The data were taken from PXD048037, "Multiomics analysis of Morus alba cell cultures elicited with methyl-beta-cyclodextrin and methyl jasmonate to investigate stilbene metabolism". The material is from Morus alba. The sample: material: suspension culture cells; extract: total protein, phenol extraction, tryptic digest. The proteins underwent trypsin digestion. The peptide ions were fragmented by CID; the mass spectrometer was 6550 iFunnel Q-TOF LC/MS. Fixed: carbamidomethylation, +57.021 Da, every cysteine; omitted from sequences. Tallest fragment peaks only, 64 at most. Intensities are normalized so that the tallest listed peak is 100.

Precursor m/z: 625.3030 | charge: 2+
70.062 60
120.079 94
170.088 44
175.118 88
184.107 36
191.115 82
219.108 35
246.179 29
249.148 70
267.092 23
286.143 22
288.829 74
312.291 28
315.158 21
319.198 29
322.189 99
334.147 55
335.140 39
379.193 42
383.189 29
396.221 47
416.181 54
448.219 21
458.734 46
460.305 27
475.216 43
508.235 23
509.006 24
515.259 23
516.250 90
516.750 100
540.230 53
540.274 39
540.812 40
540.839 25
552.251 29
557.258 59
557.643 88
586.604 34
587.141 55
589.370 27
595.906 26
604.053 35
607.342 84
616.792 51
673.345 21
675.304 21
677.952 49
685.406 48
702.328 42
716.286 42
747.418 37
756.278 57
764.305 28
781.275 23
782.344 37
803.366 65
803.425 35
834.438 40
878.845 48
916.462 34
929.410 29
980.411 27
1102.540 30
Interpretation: FADLTNHEFR
Confidence in the match: confident
Modifications: none; Precursor error: +2.2 ppm; Share of listed intensity explained: 31%; Bonds covered: 7 of 9; Protein: Vignain (L484_018940, W9RJW0); Residues: 87-96; Residues whose order the peaks leave open: N6-E8
Peak annotations:
70.062 60 none
120.079 94 immonium F
170.088 44 none
175.118 88 y1
184.107 36 none
191.115 82 a2
219.108 35 b2
246.179 29 none
249.148 70 none
267.092 23 none
286.143 22 none
288.829 74 none
312.291 28 none
315.158 21 none
319.198 29 none
322.189 99 y2
334.147 55 none
335.140 39 none
379.193 42 none
383.189 29 none
396.221 47 none
416.181 54 none
448.219 21 none
458.734 46 y7^2+
460.305 27 none
475.216 43 none
508.235 23 none
509.006 24 none
515.259 23 none
516.250 90 y8^2+
516.750 100 y8^2+ iso1
540.230 53 none
540.274 39 none
540.812 40 none
540.839 25 none
552.251 29 none
557.258 59 none
557.643 88 none
586.604 34 none
587.141 55 none
589.370 27 none
595.906 26 none
604.053 35 none
607.342 84 none
616.792 51 parent-NH3^2+
673.345 21 none
675.304 21 none
677.952 49 none
685.406 48 none
702.328 42 y5
716.286 42 none
747.418 37 none
756.278 57 none
764.305 28 none
781.275 23 none
782.344 37 b7-NH3
803.366 65 y6
803.425 35 none
834.438 40 none
878.845 48 none
916.462 34 y7
929.410 29 none
980.411 27 none
1102.540 30 y9